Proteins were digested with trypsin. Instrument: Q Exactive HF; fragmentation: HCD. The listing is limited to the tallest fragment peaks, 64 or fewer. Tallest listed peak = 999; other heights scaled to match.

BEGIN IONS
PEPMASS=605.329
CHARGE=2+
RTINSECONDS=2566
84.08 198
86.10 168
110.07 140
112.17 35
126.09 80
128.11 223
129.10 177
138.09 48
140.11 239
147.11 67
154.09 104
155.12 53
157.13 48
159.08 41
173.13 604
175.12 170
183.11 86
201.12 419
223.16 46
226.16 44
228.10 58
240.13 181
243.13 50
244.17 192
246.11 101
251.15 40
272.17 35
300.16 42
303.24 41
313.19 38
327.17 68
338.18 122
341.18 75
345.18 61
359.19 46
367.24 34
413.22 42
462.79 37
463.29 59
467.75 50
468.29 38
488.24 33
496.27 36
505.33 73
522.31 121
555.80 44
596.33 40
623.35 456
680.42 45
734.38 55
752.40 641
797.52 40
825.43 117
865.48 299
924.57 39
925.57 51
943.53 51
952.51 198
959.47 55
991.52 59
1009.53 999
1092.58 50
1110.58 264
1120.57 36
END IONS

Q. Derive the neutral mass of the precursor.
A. 1208.643 Da; that is (m/z − 1.00728) times 2.

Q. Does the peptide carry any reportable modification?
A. Yes, specifically propionylation on K8.

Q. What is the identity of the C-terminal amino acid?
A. Arginine (R).

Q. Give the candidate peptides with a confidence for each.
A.
* VTGSLETK(+56.03)YR [probable]

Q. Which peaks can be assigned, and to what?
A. 86.10 (imm(L/I)); 159.08 (int TG); 173.13 (a2); 175.12 (y1); 183.11 (b2-H2O); 201.12 (b2); 228.10 (int TGS-H2O); 240.13 (b3-H2O); 243.13 (int LE); 246.11 (int TGS); 327.17 (b4-H2O); 338.18 (y2); 345.18 (b4); 359.19 (int TGSL); 467.75 (y7-H2O++); 522.31 (y3); 555.80 (y9++); 596.33 (precursor-H2O++); 623.35 (y4); 734.38 (y5-H2O); 752.40 (y5); 865.48 (y6); 952.51 (y7); 991.52 (y8-H2O); 1009.53 (y8); 1092.58 (y9-H2O); 1110.58 (y9)

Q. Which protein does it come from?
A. Non-selective voltage-gated ion channel VDAC1 (VDAC1, P21796), residues 54 to 63.